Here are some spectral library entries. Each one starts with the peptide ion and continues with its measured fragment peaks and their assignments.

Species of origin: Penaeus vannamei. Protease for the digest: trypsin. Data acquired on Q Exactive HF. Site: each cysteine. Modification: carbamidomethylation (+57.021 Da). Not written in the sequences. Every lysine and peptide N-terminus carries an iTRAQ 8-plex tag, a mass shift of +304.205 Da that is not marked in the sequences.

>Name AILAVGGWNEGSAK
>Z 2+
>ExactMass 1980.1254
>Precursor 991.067
Ion m/z	Height	Annotation
101.547	2
129.433	2
131.070	4
139.086	6
141.093	23
143.100	4
145.099	5
145.111	3
146.004	2
147.110	22
149.080	3
149.116	7
157.097	3	int(VG)
159.091	3	Imm-W
159.103	5
163.109	3
197.100	2
201.181	10
203.127	2
203.163	3
203.183	29
205.189	9
219.190	7
219.402	9
221.194	22
223.200	6
270.692	2
275.303	2
304.221	4
305.207	13	tag ion
320.173	2
348.248	8	a1
375.242	4
376.243	100	b1
418.291	5
451.311	25	y1
461.333	14	a2
488.333	4
489.327	62	b2
522.346	10	y2
574.414	5	a3
601.422	2
602.411	34	b3
609.380	4	y3
666.406	15	y4
670.386	3
673.322	4
673.448	52	b4
772.517	21	b5
795.448	5	y5
829.535	7	b6
886.554	9	b7
905.411	4
909.480	7	y6
1152.581	4	y8
1186.689	3	b9
1209.602	17	y9
1308.679	7	y10
1379.710	7	y11
1492.784	6	y12
1493.810	5
1605.890	4	y13
1676.914	12
P(correct): 0.99

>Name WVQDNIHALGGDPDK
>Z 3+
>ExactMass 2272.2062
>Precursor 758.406
Ion m/z	Height	Annotation
110.072	100	Imm-H
130.065	5
136.076	11
139.087	10
141.093	24
143.101	9
143.110	5
145.099	15
145.110	5
147.110	23
149.117	9
155.081	6
156.077	5
157.097	8
159.092	13	Imm-W
159.104	10
161.111	5
163.111	8
175.120	19
183.150	7
201.182	29
203.184	34
205.190	14
209.104	12	int(HA)
210.025	5
219.193	28
221.194	28
223.201	13
253.078	7
288.202	5
299.062	5
305.208	25
321.202	6
323.218	13
383.194	5
404.277	5
418.291	27
420.238	6
451.314	54	y1
491.289	17	b1
530.790	5
551.258	8
585.322	10
590.362	11	b2
599.318	44	b7^2
607.326	7	y9^2
632.872	7
634.838	21	b8^2
663.394	61	y3
668.393	5
718.419	6	b3
804.433	6
805.916	9	b12^2
833.444	11	b4
892.466	16	y6
947.485	30	b5
974.546	7
985.519	5
1005.551	13	y7
1032.572	8	a6
1060.570	34	b6
1076.590	9	y8
1077.578	5
1213.624	7
P(correct): 0.99

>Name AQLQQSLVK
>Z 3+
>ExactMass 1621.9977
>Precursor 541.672
Ion m/z	Height	Annotation
101.071	23	Imm-Q
110.071	24
130.065	35
136.075	26
139.086	21
141.092	23
143.099	22
145.098	22
147.110	17
149.116	12
153.107	12
157.096	22
158.080	21
159.091	32
159.103	13
160.087	18
160.115	21
163.097	10
163.110	17
173.128	10
175.120	21
201.122	9
201.181	46
203.183	23
205.190	10
214.081	32
219.192	55
221.193	24
223.200	11
232.092	15
253.078	33
255.085	14
259.092	24
274.118	12
305.207	31
316.694	16
327.165	17
344.707	30
345.172	18
347.179	24
357.697	11
366.702	32
368.713	23
374.230	23
376.244	34	b1
392.242	21
418.291	15
440.280	18
451.314	100	y1
504.304	53	b2
508.335	29
532.318	16
550.384	33	y2
552.360	11
566.333	12
617.389	19	b3
623.361	36
645.345	9
663.354	13
667.391	10
736.445	19
745.451	17	b4
780.471	20
942.532	10	b6-H2O
P(correct): 0.99

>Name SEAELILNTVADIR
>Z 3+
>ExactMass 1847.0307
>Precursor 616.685
Ion m/z	Height	Annotation
102.055	8	Imm-E
110.072	13
130.065	7
136.075	6
141.093	6
147.109	7
156.076	20
158.081	18
159.091	54
160.088	6
163.098	37
166.085	7
175.119	21	y1
199.180	6
201.183	8
203.183	10
216.097	6	int(NT)
217.118	8
219.192	7
221.194	12
223.202	9
242.149	6
253.078	9
288.202	100	y2
305.207	8
312.154	7
345.211	12
361.185	9
386.162	8
396.155	22
414.165	34
417.727	7
418.290	6
438.263	16
451.312	41
454.249	39
474.267	17	y4
521.286	15	b2
527.247	7
531.375	8
561.353	6
562.341	16
573.334	16	y5
579.370	19
592.321	15	b3
630.439	7
674.382	17	y6
689.414	6
690.404	20
693.372	8	a4
707.426	17
720.356	6
721.363	95	b4
770.408	8	y7-H2O
771.404	14	y7-NH3
788.425	41	y7
793.501	7
806.450	7	a5
834.448	77	b5
883.493	6	y8-H2O
884.494	11
901.512	25	y8
947.533	27	b6
1014.589	6	y9
P(correct): 0.99

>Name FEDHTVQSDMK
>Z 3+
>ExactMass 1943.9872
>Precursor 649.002
Ion m/z	Height	Annotation
110.071	82	Imm-H
136.075	16
139.086	15
141.093	40
143.099	27
143.110	10
145.099	42
145.110	16
147.109	51
149.117	18
156.101	12
157.096	9
158.081	10
159.103	19
160.087	18
161.110	12
163.111	26
173.128	9
175.119	16
201.181	96
203.183	70
205.189	23
219.192	76
221.194	51
223.200	20
304.221	9
305.207	44
323.217	9
376.242	34
403.208	28
404.272	22
417.206	53	b4^2
418.292	21
434.252	10
444.726	29
445.271	31
445.720	27
451.314	67	y1
453.732	16
458.724	71	b5-H2O^2
459.734	9
467.731	47	b5^2
494.261	21
503.265	11
508.268	23
533.320	11
536.273	100
558.351	23
581.317	16	b2
582.356	28	y2
621.361	45
696.346	69	b3
784.413	28	y4
833.401	11	b4
877.452	13
893.506	9
894.462	11	y5-H2O
895.455	13	y5-NH3
912.474	10	y5
990.538	29
991.538	37
992.597	26
1076.577	8
1149.636	10
P(correct): 0.99